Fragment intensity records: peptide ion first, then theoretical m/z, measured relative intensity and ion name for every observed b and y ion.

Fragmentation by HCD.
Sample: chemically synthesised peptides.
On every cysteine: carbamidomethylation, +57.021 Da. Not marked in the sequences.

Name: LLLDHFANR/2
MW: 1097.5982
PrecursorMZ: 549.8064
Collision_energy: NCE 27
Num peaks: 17
175.119 12 y(1)
227.175 53 b(2)
289.162 3 y(2)
322.667 24 y(5)++
340.259 6 b(3)
360.199 15 y(3)
380.180 15 y(6)++
436.722 100 y(7)++
455.286 6 b(4)
493.264 56 y(8)++
507.267 29 y(4)
592.345 9 b(5)
644.326 44 y(5)
739.414 6 b(6)
759.353 50 y(6)
872.437 74 y(7)
985.521 6 y(8)

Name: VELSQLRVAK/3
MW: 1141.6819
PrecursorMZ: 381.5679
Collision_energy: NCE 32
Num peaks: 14
147.113 17 y(1)
218.150 10 y(2)
229.118 20 b(2)
317.218 4 y(3)
357.735 5 y(6)++
401.251 27 y(7)++
457.793 12 y(8)++
473.319 14 y(4)
522.314 6 y(9)++
586.404 33 y(5)
714.462 33 y(6)
801.494 100 y(7)
826.478 1 b(7)
914.578 3 y(8)

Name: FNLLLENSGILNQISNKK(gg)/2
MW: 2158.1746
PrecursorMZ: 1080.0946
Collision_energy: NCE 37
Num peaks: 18
261.156 11 y(1)
262.119 100 b(2)
375.203 51 b(3)
389.251 20 y(2)
488.287 9 b(4)
503.294 10 y(3)
590.326 26 y(4)
601.371 2 b(5)
703.410 11 y(5)
831.468 4 y(6)
945.511 10 y(7)
1058.595 9 y(8)
1171.679 2 y(9)
1228.701 4 y(10)
1315.733 4 y(11)
1429.776 3 y(12)
1558.818 3 y(13)
1671.902 2 y(14)

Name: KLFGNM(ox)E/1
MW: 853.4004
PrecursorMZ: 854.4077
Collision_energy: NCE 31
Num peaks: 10
242.186 16 b(2)
295.096 61 y(2)
389.255 60 b(3)
409.139 26 y(3)
446.276 32 b(4)
466.160 80 y(4)
560.319 29 b(5)
613.229 100 y(5)
707.354 22 b(6)
726.313 19 y(6)

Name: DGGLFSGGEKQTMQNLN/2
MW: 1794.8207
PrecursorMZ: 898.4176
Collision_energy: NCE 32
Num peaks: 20
133.061 24 y(1)
173.056 11 b(2)
230.077 100 b(3)
246.145 22 y(2)
343.161 63 b(4)
360.188 9 y(3)
488.246 5 y(4)
490.230 13 b(5)
577.262 4 b(6)
589.278 7 b(12)++
820.347 6 b(9)
832.391 12 b(16)++
948.442 13 b(10)
1076.501 11 b(11)
1105.531 5 y(9)
1177.548 16 b(12)
1219.574 8 y(11)
1306.606 5 y(12)
1308.589 7 b(13)
1436.647 7 b(14)

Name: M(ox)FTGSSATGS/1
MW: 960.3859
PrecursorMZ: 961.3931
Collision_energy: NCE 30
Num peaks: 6
264.119 16 y(3)
295.111 100 b(2)
396.159 55 b(3)
453.180 18 b(4)
540.212 20 b(5)
566.242 16 y(7)

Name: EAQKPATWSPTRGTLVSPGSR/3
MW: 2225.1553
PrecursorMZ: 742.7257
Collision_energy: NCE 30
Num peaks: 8
329.146 6 b(3)
614.344 2 y(12)++
657.860 3 y(13)++
750.900 2 y(14)++
801.423 5 y(15)++
836.942 3 y(16)++
885.468 100 y(17)++
949.516 10 y(18)++

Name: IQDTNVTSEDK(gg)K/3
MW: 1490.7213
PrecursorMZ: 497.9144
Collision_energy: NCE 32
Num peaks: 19
147.113 3 y(1)
195.129 1 y(2)++
242.150 23 b(2)
357.177 10 b(3)
360.680 4 y(5)++
389.251 41 y(2)
411.204 6 y(6)++
458.225 9 b(4)
504.278 23 y(3)
572.267 41 b(5)
633.320 22 y(4)
671.336 21 b(6)
673.315 2 b(11)++
720.352 100 y(5)
772.384 1 b(7)
821.400 65 y(6)
920.468 6 y(7)
1034.511 2 y(8)
1135.559 2 y(9)

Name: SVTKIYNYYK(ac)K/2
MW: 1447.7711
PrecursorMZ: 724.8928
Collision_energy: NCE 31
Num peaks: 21
147.113 17 y(1)
187.108 34 b(2)
288.155 13 b(3)
317.218 55 y(2)
416.250 10 b(4)
480.282 25 y(3)
529.334 31 b(5)
581.319 24 y(8)++
631.843 39 y(9)++
643.345 19 y(4)
681.377 3 y(10)++
692.398 10 b(6)
757.388 26 y(5)
806.441 6 b(7)
920.451 100 y(6)
969.504 9 b(8)
1033.535 81 y(7)
1132.567 8 b(9)
1161.630 20 y(8)
1262.678 30 y(9)
1302.673 3 b(10)

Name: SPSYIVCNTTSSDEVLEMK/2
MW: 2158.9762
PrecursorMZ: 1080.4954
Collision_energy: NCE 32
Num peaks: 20
147.113 19 y(1)
185.092 46 b(2)
272.124 49 b(3)
278.153 46 y(2)
407.196 63 y(3)
435.187 69 b(4)
520.280 100 y(4)
548.271 82 b(5)
619.348 50 y(5)
647.340 22 b(6)
748.391 39 y(6)
807.371 15 b(7)
950.450 24 y(8)
1037.482 35 y(9)
1138.530 41 y(10)
1239.577 35 y(11)
1353.620 43 y(12)
1513.651 98 y(13)
1612.719 86 y(14)
1725.803 25 y(15)